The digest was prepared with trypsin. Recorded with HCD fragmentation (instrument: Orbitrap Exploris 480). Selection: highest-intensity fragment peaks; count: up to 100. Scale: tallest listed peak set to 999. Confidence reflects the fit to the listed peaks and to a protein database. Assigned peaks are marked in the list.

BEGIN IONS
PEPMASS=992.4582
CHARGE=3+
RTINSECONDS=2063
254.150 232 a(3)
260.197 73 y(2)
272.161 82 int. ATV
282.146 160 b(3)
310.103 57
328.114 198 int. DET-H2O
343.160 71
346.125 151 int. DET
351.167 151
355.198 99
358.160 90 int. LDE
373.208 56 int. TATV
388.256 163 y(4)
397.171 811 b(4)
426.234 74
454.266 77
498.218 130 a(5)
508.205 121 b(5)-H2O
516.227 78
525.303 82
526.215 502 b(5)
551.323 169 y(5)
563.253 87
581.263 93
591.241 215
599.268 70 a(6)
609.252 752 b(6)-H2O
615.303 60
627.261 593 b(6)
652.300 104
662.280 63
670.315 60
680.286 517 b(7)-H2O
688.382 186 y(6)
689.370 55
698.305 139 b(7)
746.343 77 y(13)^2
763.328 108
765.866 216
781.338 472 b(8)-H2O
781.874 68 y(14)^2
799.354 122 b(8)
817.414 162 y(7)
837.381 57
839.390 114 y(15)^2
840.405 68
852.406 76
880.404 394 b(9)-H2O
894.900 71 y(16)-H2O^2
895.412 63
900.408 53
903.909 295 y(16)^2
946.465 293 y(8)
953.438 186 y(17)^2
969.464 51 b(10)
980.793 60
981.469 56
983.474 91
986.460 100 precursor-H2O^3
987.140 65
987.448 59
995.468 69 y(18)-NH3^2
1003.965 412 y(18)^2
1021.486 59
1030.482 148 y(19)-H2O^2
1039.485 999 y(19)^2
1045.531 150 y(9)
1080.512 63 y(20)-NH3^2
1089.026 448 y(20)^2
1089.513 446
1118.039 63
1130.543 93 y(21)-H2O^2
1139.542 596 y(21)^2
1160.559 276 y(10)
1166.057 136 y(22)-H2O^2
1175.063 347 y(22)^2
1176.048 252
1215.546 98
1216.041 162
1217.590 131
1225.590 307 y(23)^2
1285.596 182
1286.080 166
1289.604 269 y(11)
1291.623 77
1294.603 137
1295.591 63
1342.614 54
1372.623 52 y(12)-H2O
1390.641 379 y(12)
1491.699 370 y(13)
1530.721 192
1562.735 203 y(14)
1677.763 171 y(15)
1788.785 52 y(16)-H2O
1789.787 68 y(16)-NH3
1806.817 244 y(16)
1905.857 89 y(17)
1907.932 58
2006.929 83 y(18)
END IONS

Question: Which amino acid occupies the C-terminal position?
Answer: K = lysine.

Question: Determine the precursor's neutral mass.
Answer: Using (m/z − 1.00728) × 3, the mass is 2974.353 Da.

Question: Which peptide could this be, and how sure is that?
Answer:
#1 [Gln->pyro-Glu]-QGLDETATVATVEDATTEDVEEHYGALK (99%)

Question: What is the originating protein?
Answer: NAD dependent epimerase/dehydratase family (MXAN_0533, Q1DEX1), residues 158 to 185 (shared; other genes: 1).

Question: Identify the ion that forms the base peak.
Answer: Peak m/z 1039.485 -> y(19)^2: the last 19 residues (ATVEDATTEDVEEHYGALK), charge 2+.